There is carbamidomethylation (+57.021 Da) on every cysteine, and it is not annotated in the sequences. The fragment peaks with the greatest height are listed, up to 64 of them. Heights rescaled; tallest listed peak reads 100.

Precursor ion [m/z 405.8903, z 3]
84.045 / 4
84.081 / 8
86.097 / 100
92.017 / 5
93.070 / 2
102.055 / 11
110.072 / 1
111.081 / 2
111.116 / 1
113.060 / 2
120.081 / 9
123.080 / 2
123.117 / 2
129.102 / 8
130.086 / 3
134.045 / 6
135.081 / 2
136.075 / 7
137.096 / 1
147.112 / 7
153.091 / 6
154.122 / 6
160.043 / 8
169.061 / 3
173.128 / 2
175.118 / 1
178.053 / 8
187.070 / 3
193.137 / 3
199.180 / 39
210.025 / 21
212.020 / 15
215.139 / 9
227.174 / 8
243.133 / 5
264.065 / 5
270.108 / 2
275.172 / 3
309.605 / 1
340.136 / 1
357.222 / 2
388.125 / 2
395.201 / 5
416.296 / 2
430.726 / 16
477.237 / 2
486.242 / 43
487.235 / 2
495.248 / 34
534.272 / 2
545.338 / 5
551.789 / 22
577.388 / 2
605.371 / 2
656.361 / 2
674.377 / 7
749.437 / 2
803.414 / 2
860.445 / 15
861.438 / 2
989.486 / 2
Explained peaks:
- y1, 147.112
- y3, 416.296
- y4, 545.338
- y5, 674.377
- y7, 860.445
- y7(2+), 430.726
- y8, 989.486
- y8(2+), 495.248
- y9(2+), 551.789
- b2, 227.174
- y1-H2O, 129.102
- y1-NH3, 130.086
- y8-H2O(2+), 486.242
- a2, 199.180
- int(EG-H2O), 169.061
- int(EG), 187.070
- int(LE-CO), 215.139
- int(LE), 243.133
- immonium E-H2O, 84.045
- immonium K-NH3, 84.081
- immonium L/I, 86.097
- immonium E, 102.055
ID: LLEGEEERLK [very high, 99%]
Modifications: none
Chemical formula: C52H90N14O19
Calculated mass: 1214.6507 Da
Backbone bonds with an ion: 7 of 9

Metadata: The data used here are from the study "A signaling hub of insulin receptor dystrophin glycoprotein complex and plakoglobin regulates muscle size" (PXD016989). The sample analysed here came from Mus musculus. Anion exchange (Resource Q) peak fraction of mouse muscle plakoglobin complexes; SDS-PAGE, in-gel reduction, carbamidomethylation, trypsin digestion; C18 reverse-phase nanoLC, Q Exactive Plus, positive mode, top-10 HCD. Digested with trypsin. The spectra were recorded with HCD fragmentation.